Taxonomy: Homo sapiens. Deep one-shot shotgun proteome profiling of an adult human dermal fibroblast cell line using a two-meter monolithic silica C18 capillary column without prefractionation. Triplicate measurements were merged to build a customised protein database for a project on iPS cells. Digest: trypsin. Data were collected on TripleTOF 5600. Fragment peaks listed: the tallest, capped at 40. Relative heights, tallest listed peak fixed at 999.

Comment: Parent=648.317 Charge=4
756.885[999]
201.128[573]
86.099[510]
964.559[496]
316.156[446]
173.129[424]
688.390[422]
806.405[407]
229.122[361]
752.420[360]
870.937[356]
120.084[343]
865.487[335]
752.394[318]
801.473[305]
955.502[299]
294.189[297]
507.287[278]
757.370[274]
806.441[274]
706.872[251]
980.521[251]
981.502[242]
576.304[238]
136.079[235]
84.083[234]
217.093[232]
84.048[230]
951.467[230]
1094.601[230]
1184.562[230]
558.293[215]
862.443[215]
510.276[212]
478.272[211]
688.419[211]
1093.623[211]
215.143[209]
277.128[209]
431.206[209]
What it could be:
#1 SLDLFNC[+57.0215]EVTNLNDYRENVFK - 90%
Modifications: carbamidomethylation on C7; Bonds covered: 8 of 20; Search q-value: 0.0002; Taxon: Homo sapiens; Measured neutral mass: 2589.239 Da; Residues the ladder does not order: S1-D3, L4-F5, N6-C7, T10-L12, N13-D14, Y15-E17, N18-K21
Marked peaks:
| m/z | ion |
|---|---|
| 507.287 | y4 |
| 955.502 | y7 |
| 1184.562 | y9 |
| 756.885 | y12++ |
| 806.405 | y13++ |
| 870.937 | y14++ |
| 316.156 | b3 |
| 576.304 | b5 |
| 558.293 | b5-H2O |
| 173.129 | a2 |
| 86.099 | imm L/I |
| 120.084 | imm F |